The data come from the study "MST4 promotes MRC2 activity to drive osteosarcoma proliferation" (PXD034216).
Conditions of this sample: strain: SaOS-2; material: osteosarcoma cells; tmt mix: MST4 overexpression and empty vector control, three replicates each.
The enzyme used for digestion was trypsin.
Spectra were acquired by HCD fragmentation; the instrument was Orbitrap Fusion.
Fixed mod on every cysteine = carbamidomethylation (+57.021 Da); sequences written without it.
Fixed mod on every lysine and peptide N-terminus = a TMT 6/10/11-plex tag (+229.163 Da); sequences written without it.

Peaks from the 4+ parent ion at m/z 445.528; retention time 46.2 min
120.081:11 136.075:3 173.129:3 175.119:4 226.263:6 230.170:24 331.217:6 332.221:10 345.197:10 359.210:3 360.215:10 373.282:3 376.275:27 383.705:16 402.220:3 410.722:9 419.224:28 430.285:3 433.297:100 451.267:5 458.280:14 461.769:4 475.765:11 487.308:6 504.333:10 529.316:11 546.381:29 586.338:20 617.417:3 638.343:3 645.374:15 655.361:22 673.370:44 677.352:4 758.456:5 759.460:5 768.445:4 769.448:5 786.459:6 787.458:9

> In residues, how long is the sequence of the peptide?
Its length is 12 residues.

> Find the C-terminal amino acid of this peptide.
K, that is, lysine.

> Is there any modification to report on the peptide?
None.

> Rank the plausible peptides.
GDVHQALIVLQK
Confidence: near certain
Lower-ranked matches: none in contention

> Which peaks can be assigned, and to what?
376.275 -> y1; 504.333 -> y2; 617.417 -> y3; 402.220 -> b2; 638.343 -> b4; 383.705 -> b5²⁺; 419.224 -> b6²⁺; 475.765 -> b7²⁺; 487.308 -> y2-NH3; 230.170 -> whole tag

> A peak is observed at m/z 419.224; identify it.
The ion b6²⁺ accounts for m/z 419.224: the first 6 residues (GDVHQA), charge 2+.